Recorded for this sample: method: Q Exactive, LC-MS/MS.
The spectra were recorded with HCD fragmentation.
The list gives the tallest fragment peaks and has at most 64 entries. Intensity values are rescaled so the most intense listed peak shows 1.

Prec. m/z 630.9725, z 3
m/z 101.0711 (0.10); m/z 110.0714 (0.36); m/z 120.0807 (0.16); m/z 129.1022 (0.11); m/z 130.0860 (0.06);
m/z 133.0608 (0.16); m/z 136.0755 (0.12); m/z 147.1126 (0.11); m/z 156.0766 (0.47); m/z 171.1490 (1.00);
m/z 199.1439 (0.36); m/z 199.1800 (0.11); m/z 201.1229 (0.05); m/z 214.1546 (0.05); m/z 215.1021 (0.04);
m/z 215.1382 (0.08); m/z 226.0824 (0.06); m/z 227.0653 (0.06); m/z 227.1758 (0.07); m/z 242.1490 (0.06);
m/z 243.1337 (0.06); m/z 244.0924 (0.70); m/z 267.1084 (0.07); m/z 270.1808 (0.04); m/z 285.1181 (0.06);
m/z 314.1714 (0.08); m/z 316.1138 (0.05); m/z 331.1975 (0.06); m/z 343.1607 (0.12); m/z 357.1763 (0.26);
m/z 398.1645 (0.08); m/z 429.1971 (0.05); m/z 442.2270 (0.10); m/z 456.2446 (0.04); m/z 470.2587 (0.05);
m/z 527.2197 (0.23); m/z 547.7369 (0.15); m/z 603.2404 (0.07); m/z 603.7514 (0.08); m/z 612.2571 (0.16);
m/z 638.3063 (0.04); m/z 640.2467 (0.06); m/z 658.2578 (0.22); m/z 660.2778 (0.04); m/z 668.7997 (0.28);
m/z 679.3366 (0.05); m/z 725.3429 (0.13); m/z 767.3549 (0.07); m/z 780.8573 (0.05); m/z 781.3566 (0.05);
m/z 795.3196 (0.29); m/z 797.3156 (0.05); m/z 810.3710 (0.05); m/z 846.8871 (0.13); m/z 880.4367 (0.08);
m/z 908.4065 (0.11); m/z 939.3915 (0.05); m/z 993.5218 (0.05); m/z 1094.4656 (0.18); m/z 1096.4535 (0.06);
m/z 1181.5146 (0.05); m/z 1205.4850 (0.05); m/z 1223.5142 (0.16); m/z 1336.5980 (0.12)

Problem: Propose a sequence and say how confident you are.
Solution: VVDQILEGEIHMGGQEH
Chance of being right: 99%

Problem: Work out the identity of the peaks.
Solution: 171.1490: a2 | 244.0924: internal-DQ | 156.0766: y1 | 110.0714: imm(H) | 199.1439: b2 | 795.3196: y7 | 668.7997: y12++ | 357.1763: internal-DQI | 527.2197: y5 | 658.2578: y6 | 1094.4656: y10 | 612.2571: y11++ | 1223.5142: y11 | 547.7369: y10++ | 846.8871: y15++ | 725.3429: y13++ | 343.1607: internal-VDQ | 1336.5980: y12 | 908.4065: y8 | 199.1800: internal-IL-CO | 101.0711: imm(Q) | 442.2270: b4 | 398.1645: y7++ | 314.1714: b3 | 603.7514: y11-NH3++ | 215.1382: internal-LE-CO | 227.1758: internal-IL | 267.1084: y2-H2O | 243.1337: internal-LE | 285.1181: y2 | 640.2467: y6-H2O | 242.1490: internal-QI | 781.3566: y14-NH3++ iso1 | 1205.4850: y11-H2O | 470.2587: internal-DQIL | 214.1546: internal-QI-CO | 316.1138: internal-EGE | 780.8573: y14-NH3++ | 429.1971: internal-LEGE | 660.2778: y12-NH3++ | 215.1021: internal-VD | 456.2446: internal-VDQI